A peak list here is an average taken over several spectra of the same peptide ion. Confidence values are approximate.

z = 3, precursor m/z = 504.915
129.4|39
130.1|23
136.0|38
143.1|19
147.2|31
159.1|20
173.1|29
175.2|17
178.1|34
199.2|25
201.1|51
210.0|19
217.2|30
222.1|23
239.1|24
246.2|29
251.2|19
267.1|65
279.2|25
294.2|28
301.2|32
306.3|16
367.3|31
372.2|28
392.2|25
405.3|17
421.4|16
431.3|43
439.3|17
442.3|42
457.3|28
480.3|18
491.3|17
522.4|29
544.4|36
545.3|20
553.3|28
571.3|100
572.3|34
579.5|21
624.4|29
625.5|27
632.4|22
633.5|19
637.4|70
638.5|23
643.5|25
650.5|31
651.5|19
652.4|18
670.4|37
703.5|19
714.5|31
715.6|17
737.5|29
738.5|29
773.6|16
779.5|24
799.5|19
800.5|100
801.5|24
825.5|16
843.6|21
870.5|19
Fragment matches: {"147.2": "y1", "294.2": "y2", "431.3": "y3", "544.4": "y4", "643.5": "y5", "714.5": "y6", "843.6": "y7", "239.1": "b2", "457.3": "b4", "571.3": "b5", "670.4": "b6", "799.5": "b7", "870.5": "b8", "553.3": "b5-H2O", "572.3": "b5 isotope", "715.6": "y6 isotope"}
Interpretation: HTSMNVEAVLHM[Oxidation]K
ID confidence: very high
Molecular formula: C63H105N19O20S2 | Intensity explained: 28% | Bonds covered: 10 of 12 | Order not fixed by the main ion series: H1-T2, S3-M4

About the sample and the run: Sample source (organism): Zea mays. These are HCD spectra. Fragment m/z values are accurate only to about 0.5.